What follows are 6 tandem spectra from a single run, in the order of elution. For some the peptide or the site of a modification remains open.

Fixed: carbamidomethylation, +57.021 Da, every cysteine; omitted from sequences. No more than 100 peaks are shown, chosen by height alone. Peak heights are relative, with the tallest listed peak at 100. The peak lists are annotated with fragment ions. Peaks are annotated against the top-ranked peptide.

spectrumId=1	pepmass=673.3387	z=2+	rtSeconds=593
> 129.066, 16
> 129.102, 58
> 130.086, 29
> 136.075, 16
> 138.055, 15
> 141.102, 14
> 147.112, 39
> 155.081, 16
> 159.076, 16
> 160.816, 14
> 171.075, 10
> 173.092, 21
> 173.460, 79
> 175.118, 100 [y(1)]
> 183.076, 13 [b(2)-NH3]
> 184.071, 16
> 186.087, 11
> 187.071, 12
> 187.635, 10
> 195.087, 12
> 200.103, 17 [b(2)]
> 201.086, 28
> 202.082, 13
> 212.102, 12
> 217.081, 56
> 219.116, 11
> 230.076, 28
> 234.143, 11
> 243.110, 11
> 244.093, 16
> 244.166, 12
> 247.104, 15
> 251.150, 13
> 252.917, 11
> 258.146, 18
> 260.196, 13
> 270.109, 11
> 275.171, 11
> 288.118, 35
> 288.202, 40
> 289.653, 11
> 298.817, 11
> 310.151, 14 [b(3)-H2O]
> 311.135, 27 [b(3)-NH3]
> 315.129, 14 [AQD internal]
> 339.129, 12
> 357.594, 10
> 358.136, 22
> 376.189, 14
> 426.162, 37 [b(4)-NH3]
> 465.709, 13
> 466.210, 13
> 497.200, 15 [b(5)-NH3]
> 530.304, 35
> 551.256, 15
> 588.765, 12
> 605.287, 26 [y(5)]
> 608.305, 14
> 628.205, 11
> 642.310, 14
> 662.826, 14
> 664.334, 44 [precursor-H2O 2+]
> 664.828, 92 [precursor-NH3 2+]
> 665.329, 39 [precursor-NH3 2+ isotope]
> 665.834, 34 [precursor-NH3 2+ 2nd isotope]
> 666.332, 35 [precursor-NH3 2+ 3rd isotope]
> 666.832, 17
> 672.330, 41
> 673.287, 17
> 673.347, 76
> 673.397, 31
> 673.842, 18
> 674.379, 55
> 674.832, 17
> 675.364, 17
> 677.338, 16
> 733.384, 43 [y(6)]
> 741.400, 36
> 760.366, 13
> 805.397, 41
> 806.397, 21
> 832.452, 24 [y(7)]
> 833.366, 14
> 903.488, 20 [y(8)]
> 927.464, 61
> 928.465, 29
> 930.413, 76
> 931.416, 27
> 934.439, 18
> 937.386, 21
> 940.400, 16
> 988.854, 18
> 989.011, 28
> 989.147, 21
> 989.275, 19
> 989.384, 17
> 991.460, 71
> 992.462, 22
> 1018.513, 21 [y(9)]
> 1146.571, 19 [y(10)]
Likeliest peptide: QAQDAVKTEAER (toss-up, 45%); or QAQDAVKEEATR (toss-up, 40%)
The evidence is split between these peptides.

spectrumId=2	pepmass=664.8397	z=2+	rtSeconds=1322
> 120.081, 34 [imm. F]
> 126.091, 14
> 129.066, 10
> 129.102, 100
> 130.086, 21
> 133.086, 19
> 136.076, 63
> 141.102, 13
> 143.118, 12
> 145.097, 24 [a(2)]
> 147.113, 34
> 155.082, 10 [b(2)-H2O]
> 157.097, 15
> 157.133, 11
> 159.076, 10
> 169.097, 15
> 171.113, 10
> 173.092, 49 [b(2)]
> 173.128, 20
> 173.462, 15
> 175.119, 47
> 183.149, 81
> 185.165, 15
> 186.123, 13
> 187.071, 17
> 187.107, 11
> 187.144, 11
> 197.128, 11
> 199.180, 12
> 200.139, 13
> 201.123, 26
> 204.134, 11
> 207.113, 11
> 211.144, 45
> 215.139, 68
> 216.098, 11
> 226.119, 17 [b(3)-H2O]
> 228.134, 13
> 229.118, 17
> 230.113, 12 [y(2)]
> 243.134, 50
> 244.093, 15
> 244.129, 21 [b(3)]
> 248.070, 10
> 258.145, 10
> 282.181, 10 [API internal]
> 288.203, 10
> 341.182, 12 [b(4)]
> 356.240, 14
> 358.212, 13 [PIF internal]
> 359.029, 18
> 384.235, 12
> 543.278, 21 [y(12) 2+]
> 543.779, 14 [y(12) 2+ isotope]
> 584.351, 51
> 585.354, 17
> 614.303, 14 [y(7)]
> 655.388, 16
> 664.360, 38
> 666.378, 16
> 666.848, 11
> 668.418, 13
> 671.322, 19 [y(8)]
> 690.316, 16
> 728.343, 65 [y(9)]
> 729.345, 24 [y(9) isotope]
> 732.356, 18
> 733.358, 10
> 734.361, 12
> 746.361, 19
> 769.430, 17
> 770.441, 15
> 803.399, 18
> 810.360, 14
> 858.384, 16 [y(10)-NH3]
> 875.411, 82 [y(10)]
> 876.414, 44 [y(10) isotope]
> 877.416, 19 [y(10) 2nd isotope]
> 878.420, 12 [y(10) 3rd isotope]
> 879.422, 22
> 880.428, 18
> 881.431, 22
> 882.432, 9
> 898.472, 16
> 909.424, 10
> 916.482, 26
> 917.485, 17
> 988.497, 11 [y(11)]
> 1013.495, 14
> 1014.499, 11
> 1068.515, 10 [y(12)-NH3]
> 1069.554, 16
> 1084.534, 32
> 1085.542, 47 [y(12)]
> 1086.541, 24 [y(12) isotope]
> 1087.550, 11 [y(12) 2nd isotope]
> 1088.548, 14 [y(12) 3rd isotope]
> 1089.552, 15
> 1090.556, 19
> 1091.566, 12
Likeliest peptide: TAAPIFGGGGGGRPN (near certain, 99%)
Modified residues: none
Calculated mass: 1327.6633 Da
Error: +1.2 ppm
Bond coverage: 8 of 14

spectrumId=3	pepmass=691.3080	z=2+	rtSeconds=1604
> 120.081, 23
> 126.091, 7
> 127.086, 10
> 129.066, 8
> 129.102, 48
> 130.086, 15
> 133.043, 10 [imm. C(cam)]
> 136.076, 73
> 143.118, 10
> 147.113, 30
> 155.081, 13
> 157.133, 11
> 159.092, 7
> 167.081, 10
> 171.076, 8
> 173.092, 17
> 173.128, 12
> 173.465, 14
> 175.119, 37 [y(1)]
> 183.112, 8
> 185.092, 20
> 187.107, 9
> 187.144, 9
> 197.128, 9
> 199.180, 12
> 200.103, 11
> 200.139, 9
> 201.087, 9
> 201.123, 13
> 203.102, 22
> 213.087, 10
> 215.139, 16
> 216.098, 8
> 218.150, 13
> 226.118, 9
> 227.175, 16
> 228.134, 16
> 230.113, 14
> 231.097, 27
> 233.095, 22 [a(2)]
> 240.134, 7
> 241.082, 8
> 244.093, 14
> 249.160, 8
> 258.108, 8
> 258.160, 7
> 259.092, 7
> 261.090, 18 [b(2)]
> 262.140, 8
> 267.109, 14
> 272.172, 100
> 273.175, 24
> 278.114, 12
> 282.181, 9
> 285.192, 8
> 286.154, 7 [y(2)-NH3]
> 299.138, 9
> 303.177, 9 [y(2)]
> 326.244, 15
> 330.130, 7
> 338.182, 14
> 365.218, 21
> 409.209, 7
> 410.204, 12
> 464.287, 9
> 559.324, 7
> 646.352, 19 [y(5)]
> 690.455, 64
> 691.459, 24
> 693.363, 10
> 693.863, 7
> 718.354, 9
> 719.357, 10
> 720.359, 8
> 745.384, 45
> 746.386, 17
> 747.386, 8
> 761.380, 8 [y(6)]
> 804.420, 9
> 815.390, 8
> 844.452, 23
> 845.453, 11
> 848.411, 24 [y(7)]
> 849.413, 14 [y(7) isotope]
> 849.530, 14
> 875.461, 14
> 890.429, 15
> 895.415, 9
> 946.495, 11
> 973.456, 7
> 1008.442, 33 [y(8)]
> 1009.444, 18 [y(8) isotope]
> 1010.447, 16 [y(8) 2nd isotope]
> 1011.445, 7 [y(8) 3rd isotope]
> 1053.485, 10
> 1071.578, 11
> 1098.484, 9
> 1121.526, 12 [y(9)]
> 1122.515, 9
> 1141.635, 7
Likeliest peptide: EMICSDTVE(me)QR (long shot, 35%)

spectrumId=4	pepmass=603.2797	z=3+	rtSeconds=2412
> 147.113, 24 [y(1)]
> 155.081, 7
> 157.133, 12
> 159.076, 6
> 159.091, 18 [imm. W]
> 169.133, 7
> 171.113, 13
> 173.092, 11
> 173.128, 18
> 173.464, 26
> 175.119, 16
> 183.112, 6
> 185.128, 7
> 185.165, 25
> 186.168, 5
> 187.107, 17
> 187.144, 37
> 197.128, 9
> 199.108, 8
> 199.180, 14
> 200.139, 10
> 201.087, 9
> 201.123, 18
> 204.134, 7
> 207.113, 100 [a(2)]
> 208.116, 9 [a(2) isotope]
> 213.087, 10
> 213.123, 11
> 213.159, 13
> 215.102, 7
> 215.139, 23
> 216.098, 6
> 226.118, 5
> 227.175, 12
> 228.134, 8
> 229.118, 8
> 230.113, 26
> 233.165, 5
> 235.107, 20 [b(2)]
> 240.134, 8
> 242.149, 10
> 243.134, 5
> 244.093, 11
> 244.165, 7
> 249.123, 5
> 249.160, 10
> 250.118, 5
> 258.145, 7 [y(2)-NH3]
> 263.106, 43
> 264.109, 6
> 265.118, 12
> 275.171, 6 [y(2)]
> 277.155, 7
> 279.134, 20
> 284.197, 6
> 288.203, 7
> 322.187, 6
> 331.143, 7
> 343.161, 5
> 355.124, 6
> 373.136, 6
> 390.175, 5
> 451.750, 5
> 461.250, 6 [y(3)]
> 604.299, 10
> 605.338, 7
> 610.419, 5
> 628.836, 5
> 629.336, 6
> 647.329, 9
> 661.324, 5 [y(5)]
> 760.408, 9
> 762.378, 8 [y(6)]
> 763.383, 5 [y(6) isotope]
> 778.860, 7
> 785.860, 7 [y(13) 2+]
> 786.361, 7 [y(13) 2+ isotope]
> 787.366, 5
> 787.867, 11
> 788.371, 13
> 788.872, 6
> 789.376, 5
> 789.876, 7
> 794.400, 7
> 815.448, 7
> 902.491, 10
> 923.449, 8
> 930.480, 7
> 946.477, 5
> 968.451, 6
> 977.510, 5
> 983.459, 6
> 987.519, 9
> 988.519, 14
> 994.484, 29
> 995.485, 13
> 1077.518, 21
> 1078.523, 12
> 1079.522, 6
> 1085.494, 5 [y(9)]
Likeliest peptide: SFEENLADHTAEWQK selected as M+3 (very likely, 85%)
Modified residues: none
Calculated mass: 1803.8064 Da
Bond coverage: 7 of 14

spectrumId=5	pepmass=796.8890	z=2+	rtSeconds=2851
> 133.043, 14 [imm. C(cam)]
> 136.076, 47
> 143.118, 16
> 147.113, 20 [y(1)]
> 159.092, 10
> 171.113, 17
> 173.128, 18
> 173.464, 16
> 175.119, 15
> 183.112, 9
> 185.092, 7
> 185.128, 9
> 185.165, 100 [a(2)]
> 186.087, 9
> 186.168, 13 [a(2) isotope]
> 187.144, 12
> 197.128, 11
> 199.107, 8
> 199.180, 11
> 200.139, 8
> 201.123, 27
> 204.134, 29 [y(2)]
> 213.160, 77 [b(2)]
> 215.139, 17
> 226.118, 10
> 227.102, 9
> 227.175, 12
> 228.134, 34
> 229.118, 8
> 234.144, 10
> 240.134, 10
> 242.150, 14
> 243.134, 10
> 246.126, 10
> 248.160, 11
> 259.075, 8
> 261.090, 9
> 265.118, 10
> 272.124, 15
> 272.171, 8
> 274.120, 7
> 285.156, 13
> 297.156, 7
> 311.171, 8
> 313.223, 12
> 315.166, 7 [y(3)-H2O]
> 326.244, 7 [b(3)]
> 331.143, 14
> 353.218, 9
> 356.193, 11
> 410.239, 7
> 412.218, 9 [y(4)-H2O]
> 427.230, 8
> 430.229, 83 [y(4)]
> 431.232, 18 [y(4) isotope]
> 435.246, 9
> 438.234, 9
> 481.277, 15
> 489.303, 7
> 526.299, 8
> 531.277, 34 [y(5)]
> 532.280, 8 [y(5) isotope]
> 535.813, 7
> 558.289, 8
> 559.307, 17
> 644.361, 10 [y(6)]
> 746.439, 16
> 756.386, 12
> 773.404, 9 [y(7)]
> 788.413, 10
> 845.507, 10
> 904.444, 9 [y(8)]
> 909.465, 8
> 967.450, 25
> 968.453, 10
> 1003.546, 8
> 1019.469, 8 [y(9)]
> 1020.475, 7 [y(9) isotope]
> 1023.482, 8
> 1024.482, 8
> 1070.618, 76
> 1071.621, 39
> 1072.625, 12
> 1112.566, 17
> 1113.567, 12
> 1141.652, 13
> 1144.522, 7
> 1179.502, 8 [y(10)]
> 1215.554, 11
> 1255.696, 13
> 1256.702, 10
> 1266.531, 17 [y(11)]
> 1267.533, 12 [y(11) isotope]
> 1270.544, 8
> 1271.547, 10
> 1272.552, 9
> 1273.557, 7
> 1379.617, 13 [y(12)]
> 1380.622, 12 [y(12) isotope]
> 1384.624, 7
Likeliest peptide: LVLSCDMEITPEGK selected as M+1 (near certain, 99%)
Modified residues: only the fixed ones
Calculated mass: 1590.7633 Da
Bond coverage: 11 of 13

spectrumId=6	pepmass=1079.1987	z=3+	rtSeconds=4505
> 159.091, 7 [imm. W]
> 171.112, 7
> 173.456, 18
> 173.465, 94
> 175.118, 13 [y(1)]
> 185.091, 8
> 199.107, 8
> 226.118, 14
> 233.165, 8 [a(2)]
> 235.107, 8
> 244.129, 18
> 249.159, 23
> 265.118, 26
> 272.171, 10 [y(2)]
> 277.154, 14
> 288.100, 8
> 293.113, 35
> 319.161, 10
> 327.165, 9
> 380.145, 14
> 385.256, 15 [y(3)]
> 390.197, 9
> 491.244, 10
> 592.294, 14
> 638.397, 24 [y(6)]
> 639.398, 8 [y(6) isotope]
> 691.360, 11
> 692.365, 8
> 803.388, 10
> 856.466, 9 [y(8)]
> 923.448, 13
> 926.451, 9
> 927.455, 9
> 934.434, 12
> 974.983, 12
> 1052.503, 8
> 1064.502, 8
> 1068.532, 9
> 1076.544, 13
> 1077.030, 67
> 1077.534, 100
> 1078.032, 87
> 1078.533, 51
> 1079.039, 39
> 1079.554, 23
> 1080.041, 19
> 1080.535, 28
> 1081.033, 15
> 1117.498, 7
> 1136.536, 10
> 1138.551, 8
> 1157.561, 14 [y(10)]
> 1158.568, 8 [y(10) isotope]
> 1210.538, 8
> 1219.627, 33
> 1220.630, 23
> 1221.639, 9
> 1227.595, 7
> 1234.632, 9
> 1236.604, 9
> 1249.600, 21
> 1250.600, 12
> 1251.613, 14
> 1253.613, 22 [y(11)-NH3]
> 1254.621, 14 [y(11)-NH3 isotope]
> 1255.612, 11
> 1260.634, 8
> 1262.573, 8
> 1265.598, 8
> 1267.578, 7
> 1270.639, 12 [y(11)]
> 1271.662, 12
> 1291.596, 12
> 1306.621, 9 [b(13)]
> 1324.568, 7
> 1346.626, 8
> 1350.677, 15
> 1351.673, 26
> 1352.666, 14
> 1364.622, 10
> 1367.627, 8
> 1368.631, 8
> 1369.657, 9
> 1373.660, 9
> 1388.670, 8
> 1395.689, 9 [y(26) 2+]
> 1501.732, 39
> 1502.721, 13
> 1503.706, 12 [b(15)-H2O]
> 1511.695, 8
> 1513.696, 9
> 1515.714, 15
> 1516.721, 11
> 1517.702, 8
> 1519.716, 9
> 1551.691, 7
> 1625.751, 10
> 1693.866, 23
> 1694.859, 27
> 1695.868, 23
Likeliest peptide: IFSPSPVSYGAEANTETNVIDWAM(ox)PGVLPR selected as M+1 (very likely, 90%)
Modified residues: oxidation on M24
Calculated mass: 3233.5703 Da
Bond coverage: 9 of 29

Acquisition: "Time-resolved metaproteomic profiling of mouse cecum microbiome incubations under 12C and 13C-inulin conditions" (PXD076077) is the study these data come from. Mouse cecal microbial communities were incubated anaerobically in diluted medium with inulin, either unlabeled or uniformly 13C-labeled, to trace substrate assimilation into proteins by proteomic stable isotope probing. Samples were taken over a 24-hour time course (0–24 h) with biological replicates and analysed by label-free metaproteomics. Enzymatic digestion was performed using trypsin. Note that the data were acquired on Orbitrap Fusion with HCD fragmentation.